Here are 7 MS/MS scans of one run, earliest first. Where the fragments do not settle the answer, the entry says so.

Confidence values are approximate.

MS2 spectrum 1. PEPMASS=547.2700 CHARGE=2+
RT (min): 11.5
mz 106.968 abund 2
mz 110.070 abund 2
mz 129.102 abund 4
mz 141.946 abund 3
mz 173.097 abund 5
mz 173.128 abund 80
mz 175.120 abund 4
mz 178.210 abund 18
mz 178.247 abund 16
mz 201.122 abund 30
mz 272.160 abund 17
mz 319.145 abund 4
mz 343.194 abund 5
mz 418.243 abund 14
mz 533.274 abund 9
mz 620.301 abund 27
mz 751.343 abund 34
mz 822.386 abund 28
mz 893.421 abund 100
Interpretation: LSAAAAPEAVR, carrying a calcium ion in place of two protons (+37.947 Da) at an undetermined site, probability 40%; anything else, probability 60%
Peak annotations:
mz 106.968 abund 2 = ?
mz 110.070 abund 2 = ?
mz 129.102 abund 4 = ?
mz 141.946 abund 3 = ?
mz 173.097 abund 5 = ?
mz 173.128 abund 80 = a_2+
mz 175.120 abund 4 = y_1+
mz 178.210 abund 18 = ?
mz 178.247 abund 16 = ?
mz 201.122 abund 30 = b_2+
mz 272.160 abund 17 = b_3+
mz 319.145 abund 4 = ?
mz 343.194 abund 5 = b_4+
mz 418.243 abund 14 = ?
mz 533.274 abund 9 = ?
mz 620.301 abund 27 = ?
mz 751.343 abund 34 = y_7+
mz 822.386 abund 28 = y_8+
mz 893.421 abund 100 = y_9+

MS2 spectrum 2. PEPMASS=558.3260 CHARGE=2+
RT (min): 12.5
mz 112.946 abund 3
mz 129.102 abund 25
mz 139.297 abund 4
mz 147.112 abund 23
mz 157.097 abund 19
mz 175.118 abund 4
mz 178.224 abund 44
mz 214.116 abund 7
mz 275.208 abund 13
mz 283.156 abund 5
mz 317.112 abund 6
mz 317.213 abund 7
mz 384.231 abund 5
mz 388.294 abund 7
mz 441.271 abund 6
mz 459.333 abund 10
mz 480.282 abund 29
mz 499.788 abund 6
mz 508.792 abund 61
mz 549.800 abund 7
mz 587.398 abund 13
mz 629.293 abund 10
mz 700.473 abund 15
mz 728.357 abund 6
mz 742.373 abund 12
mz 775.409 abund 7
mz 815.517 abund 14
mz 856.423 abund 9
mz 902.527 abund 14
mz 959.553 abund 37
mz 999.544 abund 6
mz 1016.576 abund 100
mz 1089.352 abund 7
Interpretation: VGGSDLQALKK, probability 99%
Molecular formula: C48H86N14O16
Monoisotopic mass: 1114.6346 Da
Bond coverage: 9 of 10
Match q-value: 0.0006
Residues whose order the peaks leave open: S4-D5
Peak annotations:
mz 112.946 abund 3 = ?
mz 129.102 abund 25 = a_2+
mz 139.297 abund 4 = ?
mz 147.112 abund 23 = y_1+
mz 157.097 abund 19 = b_2+
mz 175.118 abund 4 = ?
mz 178.224 abund 44 = ?
mz 214.116 abund 7 = b_3+
mz 275.208 abund 13 = y_2+
mz 283.156 abund 5 = ?
mz 317.112 abund 6 = int(GGSD)
mz 317.213 abund 7 = ?
mz 384.231 abund 5 = ?
mz 388.294 abund 7 = y_3+
mz 441.271 abund 6 = ?
mz 459.333 abund 10 = y_4+
mz 480.282 abund 29 = y_9++
mz 499.788 abund 6 = y_10-H2O++
mz 508.792 abund 61 = y_10++
mz 549.800 abund 7 = ?
mz 587.398 abund 13 = y_5+
mz 629.293 abund 10 = ?
mz 700.473 abund 15 = y_6+
mz 728.357 abund 6 = b_8+
mz 742.373 abund 12 = ?
mz 775.409 abund 7 = ?
mz 815.517 abund 14 = ?
mz 856.423 abund 9 = ?
mz 902.527 abund 14 = y_8+
mz 959.553 abund 37 = y_9+
mz 999.544 abund 6 = y_10-NH3+
mz 1016.576 abund 100 = y_10+
mz 1089.352 abund 7 = ?

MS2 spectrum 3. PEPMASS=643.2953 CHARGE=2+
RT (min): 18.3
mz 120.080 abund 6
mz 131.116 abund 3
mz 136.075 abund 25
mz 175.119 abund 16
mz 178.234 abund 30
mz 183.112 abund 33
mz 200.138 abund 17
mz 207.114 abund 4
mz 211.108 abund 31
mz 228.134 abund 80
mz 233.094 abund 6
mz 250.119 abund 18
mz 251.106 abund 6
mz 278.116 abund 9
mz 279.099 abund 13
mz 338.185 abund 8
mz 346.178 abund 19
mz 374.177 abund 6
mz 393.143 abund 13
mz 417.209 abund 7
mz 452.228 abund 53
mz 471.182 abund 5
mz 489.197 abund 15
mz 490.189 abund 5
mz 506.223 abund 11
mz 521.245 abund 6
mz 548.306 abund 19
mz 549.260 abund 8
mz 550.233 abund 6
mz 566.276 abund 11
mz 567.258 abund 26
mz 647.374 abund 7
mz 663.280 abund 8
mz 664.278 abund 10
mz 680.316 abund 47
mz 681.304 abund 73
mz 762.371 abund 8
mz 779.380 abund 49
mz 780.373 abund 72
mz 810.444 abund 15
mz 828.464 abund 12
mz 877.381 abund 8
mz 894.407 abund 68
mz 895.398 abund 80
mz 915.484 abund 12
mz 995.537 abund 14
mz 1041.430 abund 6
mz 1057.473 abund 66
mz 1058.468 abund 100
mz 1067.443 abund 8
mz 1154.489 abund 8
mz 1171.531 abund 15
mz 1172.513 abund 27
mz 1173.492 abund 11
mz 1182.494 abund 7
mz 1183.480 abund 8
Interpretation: LNYDVNN[Deamidated]NYR, probability 95%
Molecular formula: C55H80N16O20
Monoisotopic mass: 1284.5735 Da
Bond coverage: 9 of 9
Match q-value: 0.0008
Residues whose order the peaks leave open: none
Peak annotations:
mz 120.080 abund 6 = ?
mz 131.116 abund 3 = ?
mz 136.075 abund 25 = Y immonium
mz 175.119 abund 16 = y_1+
mz 178.234 abund 30 = ?
mz 183.112 abund 33 = ?
mz 200.138 abund 17 = a_2+
mz 207.114 abund 4 = ?
mz 211.108 abund 31 = b_2-NH3+
mz 228.134 abund 80 = b_2+
mz 233.094 abund 6 = ?
mz 250.119 abund 18 = int(NY-CO)
mz 251.106 abund 6 = int(YD-CO)
mz 278.116 abund 9 = int(NY)
mz 279.099 abund 13 = int(YD)
mz 338.185 abund 8 = y_2+
mz 346.178 abund 19 = ?
mz 374.177 abund 6 = b_3-NH3+
mz 393.143 abund 13 = int(NYD)
mz 417.209 abund 7 = ?
mz 452.228 abund 53 = y_3+
mz 471.182 abund 5 = ?
mz 489.197 abund 15 = b_4-NH3+
mz 490.189 abund 5 = ?
mz 506.223 abund 11 = b_4+
mz 521.245 abund 6 = ?
mz 548.306 abund 19 = ?
mz 549.260 abund 8 = ?
mz 550.233 abund 6 = y_4-NH3+
mz 566.276 abund 11 = ?
mz 567.258 abund 26 = y_4+
mz 647.374 abund 7 = ?
mz 663.280 abund 8 = ?
mz 664.278 abund 10 = y_5-NH3+
mz 680.316 abund 47 = ?
mz 681.304 abund 73 = y_5+
mz 762.371 abund 8 = ?
mz 779.380 abund 49 = ?
mz 780.373 abund 72 = y_6+
mz 810.444 abund 15 = ?
mz 828.464 abund 12 = ?
mz 877.381 abund 8 = y_7-H2O+
mz 894.407 abund 68 = ?
mz 895.398 abund 80 = y_7+
mz 915.484 abund 12 = ?
mz 995.537 abund 14 = ?
mz 1041.430 abund 6 = y_8-NH3+
mz 1057.473 abund 66 = ?
mz 1058.468 abund 100 = y_8+
mz 1067.443 abund 8 = ?
mz 1154.489 abund 8 = y_9-H2O+
mz 1171.531 abund 15 = ?
mz 1172.513 abund 27 = y_9+
mz 1173.492 abund 11 = ?
mz 1182.494 abund 7 = ?
mz 1183.480 abund 8 = ?

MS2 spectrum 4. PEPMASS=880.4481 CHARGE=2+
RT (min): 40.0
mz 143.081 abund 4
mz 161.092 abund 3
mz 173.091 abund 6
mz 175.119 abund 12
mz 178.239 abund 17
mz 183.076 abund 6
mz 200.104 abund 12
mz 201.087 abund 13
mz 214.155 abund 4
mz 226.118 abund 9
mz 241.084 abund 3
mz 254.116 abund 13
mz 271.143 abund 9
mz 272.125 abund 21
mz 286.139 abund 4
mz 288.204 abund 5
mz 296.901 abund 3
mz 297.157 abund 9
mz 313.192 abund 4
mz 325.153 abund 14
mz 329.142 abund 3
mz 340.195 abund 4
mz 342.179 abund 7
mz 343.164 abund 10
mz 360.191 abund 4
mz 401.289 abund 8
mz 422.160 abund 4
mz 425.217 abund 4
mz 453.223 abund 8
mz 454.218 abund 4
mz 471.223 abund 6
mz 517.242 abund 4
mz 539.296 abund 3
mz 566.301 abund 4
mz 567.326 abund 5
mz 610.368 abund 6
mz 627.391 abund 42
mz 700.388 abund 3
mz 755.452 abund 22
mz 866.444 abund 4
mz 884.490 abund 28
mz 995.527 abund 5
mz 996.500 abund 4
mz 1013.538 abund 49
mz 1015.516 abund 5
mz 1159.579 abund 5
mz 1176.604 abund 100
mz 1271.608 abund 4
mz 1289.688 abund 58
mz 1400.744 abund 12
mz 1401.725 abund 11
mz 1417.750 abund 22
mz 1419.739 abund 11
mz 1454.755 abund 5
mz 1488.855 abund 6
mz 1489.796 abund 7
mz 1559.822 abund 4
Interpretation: EAAAQLYEEQPELLR, probability 99%
Molecular formula: C77H122N20O27
Monoisotopic mass: 1758.8788 Da
Bond coverage: 12 of 14
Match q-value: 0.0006
Residues whose order the peaks leave open: E1-A2, P11-E12
Peak annotations:
mz 143.081 abund 4 = ?
mz 161.092 abund 3 = ?
mz 173.091 abund 6 = a_2+
mz 175.119 abund 12 = y_1+
mz 178.239 abund 17 = ?
mz 183.076 abund 6 = b_2-H2O+
mz 200.104 abund 12 = int(AQ)
mz 201.087 abund 13 = b_2+
mz 214.155 abund 4 = ?
mz 226.118 abund 9 = int(QP)
mz 241.084 abund 3 = ?
mz 254.116 abund 13 = b_3-H2O+
mz 271.143 abund 9 = int(AAQ)
mz 272.125 abund 21 = b_3+
mz 286.139 abund 4 = ?
mz 288.204 abund 5 = y_2+
mz 296.901 abund 3 = ?
mz 297.157 abund 9 = ?
mz 313.192 abund 4 = int(AQL)
mz 325.153 abund 14 = b_4-H2O+
mz 329.142 abund 3 = ?
mz 340.195 abund 4 = ?
mz 342.179 abund 7 = int(AAAQ)
mz 343.164 abund 10 = b_4+
mz 360.191 abund 4 = ?
mz 401.289 abund 8 = y_3+
mz 422.160 abund 4 = int(YEE)
mz 425.217 abund 4 = ?
mz 453.223 abund 8 = ?
mz 454.218 abund 4 = ?
mz 471.223 abund 6 = b_5+
mz 517.242 abund 4 = ?
mz 539.296 abund 3 = ?
mz 566.301 abund 4 = b_6-H2O+
mz 567.326 abund 5 = ?
mz 610.368 abund 6 = y_5-NH3+
mz 627.391 abund 42 = y_5+
mz 700.388 abund 3 = ?
mz 755.452 abund 22 = y_6+
mz 866.444 abund 4 = ?
mz 884.490 abund 28 = y_7+
mz 995.527 abund 5 = y_8-H2O+
mz 996.500 abund 4 = y_8-NH3+
mz 1013.538 abund 49 = y_8+
mz 1015.516 abund 5 = ?
mz 1159.579 abund 5 = y_9-NH3+
mz 1176.604 abund 100 = y_9+
mz 1271.608 abund 4 = ?
mz 1289.688 abund 58 = y_10+
mz 1400.744 abund 12 = ?
mz 1401.725 abund 11 = ?
mz 1417.750 abund 22 = y_11+
mz 1419.739 abund 11 = ?
mz 1454.755 abund 5 = ?
mz 1488.855 abund 6 = ?
mz 1489.796 abund 7 = ?
mz 1559.822 abund 4 = y_13+

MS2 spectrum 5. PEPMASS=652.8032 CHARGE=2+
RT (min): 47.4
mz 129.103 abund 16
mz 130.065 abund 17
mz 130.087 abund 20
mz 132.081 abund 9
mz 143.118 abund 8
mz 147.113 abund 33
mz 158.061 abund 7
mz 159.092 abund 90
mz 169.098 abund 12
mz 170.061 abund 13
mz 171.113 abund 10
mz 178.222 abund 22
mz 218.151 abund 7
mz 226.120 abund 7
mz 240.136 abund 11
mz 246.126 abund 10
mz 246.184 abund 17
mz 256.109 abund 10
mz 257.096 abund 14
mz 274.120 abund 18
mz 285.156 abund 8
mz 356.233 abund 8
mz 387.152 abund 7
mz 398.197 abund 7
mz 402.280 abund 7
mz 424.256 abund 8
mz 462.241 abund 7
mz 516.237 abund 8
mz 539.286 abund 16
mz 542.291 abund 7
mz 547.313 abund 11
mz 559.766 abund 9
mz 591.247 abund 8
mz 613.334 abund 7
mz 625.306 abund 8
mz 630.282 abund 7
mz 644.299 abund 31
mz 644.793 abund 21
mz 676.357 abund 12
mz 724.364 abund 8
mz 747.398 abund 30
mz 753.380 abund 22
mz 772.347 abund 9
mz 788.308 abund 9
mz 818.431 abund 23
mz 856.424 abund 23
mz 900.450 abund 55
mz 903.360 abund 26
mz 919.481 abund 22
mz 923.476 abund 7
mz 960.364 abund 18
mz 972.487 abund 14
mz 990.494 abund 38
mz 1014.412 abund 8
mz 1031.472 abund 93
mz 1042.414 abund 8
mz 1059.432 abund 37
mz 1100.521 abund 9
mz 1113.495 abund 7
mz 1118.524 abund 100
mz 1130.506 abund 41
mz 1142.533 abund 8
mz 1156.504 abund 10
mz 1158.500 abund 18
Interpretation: WSMFVDDGVVK and a sodium ion in place of a proton (+21.982 Da), position not fixed by the fragments, probability 90%
Peak annotations:
mz 129.103 abund 16 = y_1-H2O+
mz 130.065 abund 17 = ?
mz 130.087 abund 20 = y_1-NH3+
mz 132.081 abund 9 = ?
mz 143.118 abund 8 = ?
mz 147.113 abund 33 = y_1+
mz 158.061 abund 7 = ?
mz 159.092 abund 90 = W immonium
mz 169.098 abund 12 = ?
mz 170.061 abund 13 = ?
mz 171.113 abund 10 = ?
mz 178.222 abund 22 = ?
mz 218.151 abund 7 = ?
mz 226.120 abund 7 = ?
mz 240.136 abund 11 = ?
mz 246.126 abund 10 = a_2+
mz 246.184 abund 17 = y_2+
mz 256.109 abund 10 = b_2-H2O+
mz 257.096 abund 14 = ?
mz 274.120 abund 18 = b_2+
mz 285.156 abund 8 = ?
mz 356.233 abund 8 = ?
mz 387.152 abund 7 = b_3-H2O+
mz 398.197 abund 7 = ?
mz 402.280 abund 7 = y_4+
mz 424.256 abund 8 = ?
mz 462.241 abund 7 = ?
mz 516.237 abund 8 = ?
mz 539.286 abund 16 = y_5+
mz 542.291 abund 7 = ?
mz 547.313 abund 11 = ?
mz 559.766 abund 9 = y_10++
mz 591.247 abund 8 = ?
mz 613.334 abund 7 = ?
mz 625.306 abund 8 = ?
mz 630.282 abund 7 = ?
mz 644.299 abund 31 = parent-NH3++
mz 644.793 abund 21 = ?
mz 676.357 abund 12 = ?
mz 724.364 abund 8 = ?
mz 747.398 abund 30 = ?
mz 753.380 abund 22 = y_7+
mz 772.347 abund 9 = ?
mz 788.308 abund 9 = ?
mz 818.431 abund 23 = ?
mz 856.424 abund 23 = ?
mz 900.450 abund 55 = y_8+
mz 903.360 abund 26 = ?
mz 919.481 abund 22 = ?
mz 923.476 abund 7 = ?
mz 960.364 abund 18 = b_8+
mz 972.487 abund 14 = ?
mz 990.494 abund 38 = ?
mz 1014.412 abund 8 = ?
mz 1031.472 abund 93 = ?
mz 1042.414 abund 8 = ?
mz 1059.432 abund 37 = b_9+
mz 1100.521 abund 9 = y_10-H2O+
mz 1113.495 abund 7 = ?
mz 1118.524 abund 100 = y_10+
mz 1130.506 abund 41 = a_10+
mz 1142.533 abund 8 = ?
mz 1156.504 abund 10 = ?
mz 1158.500 abund 18 = b_10+

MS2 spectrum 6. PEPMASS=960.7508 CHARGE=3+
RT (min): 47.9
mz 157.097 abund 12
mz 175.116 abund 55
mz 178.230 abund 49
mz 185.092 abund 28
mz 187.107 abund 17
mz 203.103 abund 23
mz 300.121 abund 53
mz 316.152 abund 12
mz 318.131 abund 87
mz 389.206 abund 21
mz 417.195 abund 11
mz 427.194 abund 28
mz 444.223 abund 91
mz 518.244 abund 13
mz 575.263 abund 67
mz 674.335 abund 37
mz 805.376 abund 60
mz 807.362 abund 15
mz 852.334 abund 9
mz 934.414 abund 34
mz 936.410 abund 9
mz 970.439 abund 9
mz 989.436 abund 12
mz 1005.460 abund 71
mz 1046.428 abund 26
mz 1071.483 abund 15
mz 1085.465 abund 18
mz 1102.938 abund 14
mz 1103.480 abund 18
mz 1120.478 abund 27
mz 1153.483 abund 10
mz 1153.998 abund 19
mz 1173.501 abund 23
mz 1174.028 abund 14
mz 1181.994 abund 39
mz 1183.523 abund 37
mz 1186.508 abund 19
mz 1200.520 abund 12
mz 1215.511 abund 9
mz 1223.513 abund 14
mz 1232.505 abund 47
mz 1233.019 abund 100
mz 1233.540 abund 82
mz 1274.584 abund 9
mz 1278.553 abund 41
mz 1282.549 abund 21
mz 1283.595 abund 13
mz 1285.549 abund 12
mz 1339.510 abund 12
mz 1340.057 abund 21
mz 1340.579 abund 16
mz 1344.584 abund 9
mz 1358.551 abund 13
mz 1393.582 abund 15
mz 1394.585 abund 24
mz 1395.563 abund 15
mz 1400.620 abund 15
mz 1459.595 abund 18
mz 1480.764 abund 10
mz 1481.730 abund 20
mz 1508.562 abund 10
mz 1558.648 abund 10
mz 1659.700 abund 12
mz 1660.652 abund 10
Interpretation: TTDVTGTINQFTADDGTDAEMVMPGDR + a sodium ion in place of a proton (+21.982 Da) (site open), probability 90%
Peak annotations:
mz 157.097 abund 12 = ?
mz 175.116 abund 55 = y_1+
mz 178.230 abund 49 = ?
mz 185.092 abund 28 = b_2-H2O+
mz 187.107 abund 17 = ?
mz 203.103 abund 23 = b_2+
mz 300.121 abund 53 = b_3-H2O+
mz 316.152 abund 12 = int(TDV)
mz 318.131 abund 87 = b_3+
mz 389.206 abund 21 = a_4+
mz 417.195 abund 11 = b_4+
mz 427.194 abund 28 = y_4-NH3+
mz 444.223 abund 91 = y_4+
mz 518.244 abund 13 = b_5+
mz 575.263 abund 67 = b_6+
mz 674.335 abund 37 = y_6+
mz 805.376 abund 60 = y_7+
mz 807.362 abund 15 = ?
mz 852.334 abund 9 = ?
mz 934.414 abund 34 = y_8+
mz 936.410 abund 9 = ?
mz 970.439 abund 9 = ?
mz 989.436 abund 12 = ?
mz 1005.460 abund 71 = y_9+
mz 1046.428 abund 26 = y_19++
mz 1071.483 abund 15 = ?
mz 1085.465 abund 18 = ?
mz 1102.938 abund 14 = ?
mz 1103.480 abund 18 = ?
mz 1120.478 abund 27 = y_10+
mz 1153.483 abund 10 = y_21++
mz 1153.998 abund 19 = ?
mz 1173.501 abund 23 = y_22-NH3++
mz 1174.028 abund 14 = ?
mz 1181.994 abund 39 = y_22++
mz 1183.523 abund 37 = ?
mz 1186.508 abund 19 = ?
mz 1200.520 abund 12 = ?
mz 1215.511 abund 9 = ?
mz 1223.513 abund 14 = y_23-H2O++
mz 1232.505 abund 47 = y_23++
mz 1233.019 abund 100 = ?
mz 1233.540 abund 82 = ?
mz 1274.584 abund 9 = ?
mz 1278.553 abund 41 = y_12+
mz 1282.549 abund 21 = ?
mz 1283.595 abund 13 = ?
mz 1285.549 abund 12 = ?
mz 1339.510 abund 12 = ?
mz 1340.057 abund 21 = ?
mz 1340.579 abund 16 = ?
mz 1344.584 abund 9 = ?
mz 1358.551 abund 13 = ?
mz 1393.582 abund 15 = y_13+
mz 1394.585 abund 24 = y_13+ isotope
mz 1395.563 abund 15 = ?
mz 1400.620 abund 15 = ?
mz 1459.595 abund 18 = ?
mz 1480.764 abund 10 = ?
mz 1481.730 abund 20 = ?
mz 1508.562 abund 10 = ?
mz 1558.648 abund 10 = ?
mz 1659.700 abund 12 = b_16+
mz 1660.652 abund 10 = ?

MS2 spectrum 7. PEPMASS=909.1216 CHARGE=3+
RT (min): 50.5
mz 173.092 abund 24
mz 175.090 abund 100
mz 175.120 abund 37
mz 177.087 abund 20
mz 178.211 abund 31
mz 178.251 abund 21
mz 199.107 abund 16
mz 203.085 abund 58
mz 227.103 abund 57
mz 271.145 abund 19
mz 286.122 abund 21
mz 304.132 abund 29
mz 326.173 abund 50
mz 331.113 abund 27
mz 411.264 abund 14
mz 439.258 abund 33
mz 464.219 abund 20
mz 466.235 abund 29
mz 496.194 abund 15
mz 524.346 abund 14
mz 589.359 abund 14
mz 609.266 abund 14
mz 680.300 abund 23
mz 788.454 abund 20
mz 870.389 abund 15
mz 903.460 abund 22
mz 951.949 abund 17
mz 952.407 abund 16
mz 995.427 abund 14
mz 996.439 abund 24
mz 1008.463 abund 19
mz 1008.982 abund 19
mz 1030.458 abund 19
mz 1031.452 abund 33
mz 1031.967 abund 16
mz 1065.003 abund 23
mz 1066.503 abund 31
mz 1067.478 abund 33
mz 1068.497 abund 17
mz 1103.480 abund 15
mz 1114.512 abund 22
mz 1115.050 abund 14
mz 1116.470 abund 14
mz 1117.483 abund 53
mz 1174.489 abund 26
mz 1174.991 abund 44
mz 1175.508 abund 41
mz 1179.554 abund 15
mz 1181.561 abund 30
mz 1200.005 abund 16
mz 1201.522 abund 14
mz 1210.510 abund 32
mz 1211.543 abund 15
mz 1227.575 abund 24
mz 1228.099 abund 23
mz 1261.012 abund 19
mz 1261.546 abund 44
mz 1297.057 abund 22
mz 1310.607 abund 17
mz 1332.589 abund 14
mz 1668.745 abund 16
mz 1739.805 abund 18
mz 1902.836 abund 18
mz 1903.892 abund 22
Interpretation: SAIPEVLLYADDKEDYDAQVETLK, probability 90%
Molecular formula: C121H189N27O44
Monoisotopic mass: 2724.3382 Da
Bond coverage: 11 of 23
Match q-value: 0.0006
Residues whose order the peaks leave open: S1-I3, P4-V6, D11-K13, D15-Y16, A18-Q19, V20-K24
Peak annotations:
mz 173.092 abund 24 = ?
mz 175.090 abund 100 = ?
mz 175.120 abund 37 = ?
mz 177.087 abund 20 = ?
mz 178.211 abund 31 = ?
mz 178.251 abund 21 = ?
mz 199.107 abund 16 = ?
mz 203.085 abund 58 = ?
mz 227.103 abund 57 = ?
mz 271.145 abund 19 = ?
mz 286.122 abund 21 = ?
mz 304.132 abund 29 = ?
mz 326.173 abund 50 = ?
mz 331.113 abund 27 = ?
mz 411.264 abund 14 = ?
mz 439.258 abund 33 = ?
mz 464.219 abund 20 = ?
mz 466.235 abund 29 = ?
mz 496.194 abund 15 = ?
mz 524.346 abund 14 = ?
mz 589.359 abund 14 = y_5+
mz 609.266 abund 14 = ?
mz 680.300 abund 23 = ?
mz 788.454 abund 20 = y_7+
mz 870.389 abund 15 = y_15++
mz 903.460 abund 22 = y_8+
mz 951.949 abund 17 = y_16++
mz 952.407 abund 16 = ?
mz 995.427 abund 14 = ?
mz 996.439 abund 24 = b_18-NH3++
mz 1008.463 abund 19 = y_17++
mz 1008.982 abund 19 = ?
mz 1030.458 abund 19 = ?
mz 1031.452 abund 33 = ?
mz 1031.967 abund 16 = ?
mz 1065.003 abund 23 = y_18++
mz 1066.503 abund 31 = ?
mz 1067.478 abund 33 = ?
mz 1068.497 abund 17 = ?
mz 1103.480 abund 15 = ?
mz 1114.512 abund 22 = ?
mz 1115.050 abund 14 = ?
mz 1116.470 abund 14 = ?
mz 1117.483 abund 53 = ?
mz 1174.489 abund 26 = ?
mz 1174.991 abund 44 = ?
mz 1175.508 abund 41 = ?
mz 1179.554 abund 15 = ?
mz 1181.561 abund 30 = y_10+
mz 1200.005 abund 16 = ?
mz 1201.522 abund 14 = ?
mz 1210.510 abund 32 = ?
mz 1211.543 abund 15 = ?
mz 1227.575 abund 24 = y_21++
mz 1228.099 abund 23 = ?
mz 1261.012 abund 19 = ?
mz 1261.546 abund 44 = ?
mz 1297.057 abund 22 = ?
mz 1310.607 abund 17 = y_11+
mz 1332.589 abund 14 = ?
mz 1668.745 abund 16 = y_14+
mz 1739.805 abund 18 = y_15+
mz 1902.836 abund 18 = y_16+
mz 1903.892 abund 22 = ?

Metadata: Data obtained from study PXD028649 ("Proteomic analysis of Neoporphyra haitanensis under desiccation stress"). Sample: Pyropia haitanensis. The sample: material: thalli; treatment: desiccation to 5% relative water content. Proteolysis: trypsin. For these measurements the instrument was Orbitrap Fusion Lumos and fragmentation was done by HCD.